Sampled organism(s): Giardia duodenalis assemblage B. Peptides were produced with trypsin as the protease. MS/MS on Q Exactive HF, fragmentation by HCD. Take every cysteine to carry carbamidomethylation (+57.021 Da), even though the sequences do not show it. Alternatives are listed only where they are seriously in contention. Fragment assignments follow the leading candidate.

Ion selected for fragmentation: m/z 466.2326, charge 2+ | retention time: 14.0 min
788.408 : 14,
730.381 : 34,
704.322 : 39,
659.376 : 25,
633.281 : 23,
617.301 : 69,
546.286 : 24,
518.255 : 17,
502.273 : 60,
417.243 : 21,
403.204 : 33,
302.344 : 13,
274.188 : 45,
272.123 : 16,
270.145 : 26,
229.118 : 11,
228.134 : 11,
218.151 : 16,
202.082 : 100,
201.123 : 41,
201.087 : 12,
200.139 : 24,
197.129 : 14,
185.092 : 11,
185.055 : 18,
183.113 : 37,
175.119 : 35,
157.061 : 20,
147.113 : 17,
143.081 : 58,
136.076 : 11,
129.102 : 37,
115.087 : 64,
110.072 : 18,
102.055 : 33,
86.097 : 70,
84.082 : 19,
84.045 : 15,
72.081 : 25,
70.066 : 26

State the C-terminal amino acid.
Residue: arginine (R).

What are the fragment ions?
175.119 -> y1, 403.204 -> y3, 502.273 -> y4, 617.301 -> y5, 730.381 -> y6, 202.082 -> b2, 185.055 -> b2-NH3, 72.081 -> imm V, 86.097 -> imm L/I

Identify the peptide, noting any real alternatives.
SNLDVNNR (99%)

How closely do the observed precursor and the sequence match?
Calculated m/z 466.2332 implies an error of -1.4 ppm.

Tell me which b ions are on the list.
b2.